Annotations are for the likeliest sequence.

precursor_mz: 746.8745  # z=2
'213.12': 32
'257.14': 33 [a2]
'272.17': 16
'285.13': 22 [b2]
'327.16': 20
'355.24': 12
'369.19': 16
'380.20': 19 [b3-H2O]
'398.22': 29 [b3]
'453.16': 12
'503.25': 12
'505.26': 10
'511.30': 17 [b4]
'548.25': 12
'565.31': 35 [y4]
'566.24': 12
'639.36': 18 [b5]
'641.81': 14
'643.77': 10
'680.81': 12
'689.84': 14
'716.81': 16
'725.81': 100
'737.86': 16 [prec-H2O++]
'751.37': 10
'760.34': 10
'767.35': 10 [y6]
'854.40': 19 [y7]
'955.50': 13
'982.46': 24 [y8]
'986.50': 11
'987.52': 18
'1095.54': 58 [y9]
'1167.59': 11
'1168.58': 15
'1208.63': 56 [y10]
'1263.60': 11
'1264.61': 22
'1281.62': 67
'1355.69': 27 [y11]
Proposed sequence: HFIIQSSDNLYR
Match probability: 0.99
Mods: none
Elemental formula: C67H101N19O20
Theoretical neutral mass: 1491.7470 Da
Backbone bonds with an ion: 7 of 11
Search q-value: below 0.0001
Source protein: Tyrosine-protein kinase Fes/Fps (Fes, P16879)
Location: 503-514
Stretches of unproven order: S7-D8, N9-R12

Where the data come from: Species: Mus musculus. Conditions of this sample: material: spleen macrophages; health: beta-thalassemia; genotype: Hbbth3/+ (heterozygous beta1/beta2 globin deletion). Digestion of the proteins employed trypsin. Mass spectrometer: timsTOF Pro 2.